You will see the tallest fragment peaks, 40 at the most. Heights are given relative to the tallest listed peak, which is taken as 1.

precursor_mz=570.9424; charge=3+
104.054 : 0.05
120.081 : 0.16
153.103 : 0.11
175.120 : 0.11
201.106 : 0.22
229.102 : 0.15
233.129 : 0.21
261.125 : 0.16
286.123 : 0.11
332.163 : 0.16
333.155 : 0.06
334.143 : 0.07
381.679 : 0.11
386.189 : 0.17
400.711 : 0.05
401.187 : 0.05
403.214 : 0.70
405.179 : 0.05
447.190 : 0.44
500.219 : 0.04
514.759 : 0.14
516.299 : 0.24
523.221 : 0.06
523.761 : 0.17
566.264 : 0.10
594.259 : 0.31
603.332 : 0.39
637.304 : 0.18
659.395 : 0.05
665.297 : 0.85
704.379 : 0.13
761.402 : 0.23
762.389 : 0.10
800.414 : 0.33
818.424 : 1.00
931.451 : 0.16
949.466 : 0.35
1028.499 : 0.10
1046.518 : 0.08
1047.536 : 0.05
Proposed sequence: PYADFAPMGGTSIPMR (secure, 99%)
Mods: none
Molecular formula: C76H115N19O22S2
Monoisotopic mass: 1709.7905 Da
Explained intensity: 92%
Peaks accounted for:
- 104.054: immonium M
- 120.081: immonium F
- 175.120: y1
- 201.106: int PM-CO
- 229.102: int PM
- 233.129: a2
- 261.125: b2
- 286.123: int PMG
- 332.163: b3
- 334.143: int ADF
- 386.189: y3-NH3
- 400.711: y8-H2O++
- 403.214: y3
- 405.179: int ADFA
- 447.190: b4
- 514.759: y10-H2O++
- 516.299: y4
- 523.761: y10++
- 566.264: a5
- 594.259: b5
- 603.332: y5
- 637.304: a6
- 665.297: b6
- 704.379: y6
- 761.402: y7
- 800.414: y8-H2O
- 818.424: y8
- 931.451: y9-H2O
- 949.466: y9
- 1028.499: y10-H2O
- 1046.518: y10

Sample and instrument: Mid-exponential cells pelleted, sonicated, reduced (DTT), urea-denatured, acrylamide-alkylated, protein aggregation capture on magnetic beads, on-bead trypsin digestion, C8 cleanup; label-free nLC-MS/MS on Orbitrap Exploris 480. Sample conditions: material: cells; genotype: wild type; treatment: electron donor: ethanol; dose: 20 mM; medium: sulfate basal medium with cobalt and vitamin B12; time: mid-exponential phase. Digest: trypsin. MS/MS on Orbitrap Exploris 480, fragmentation by HCD.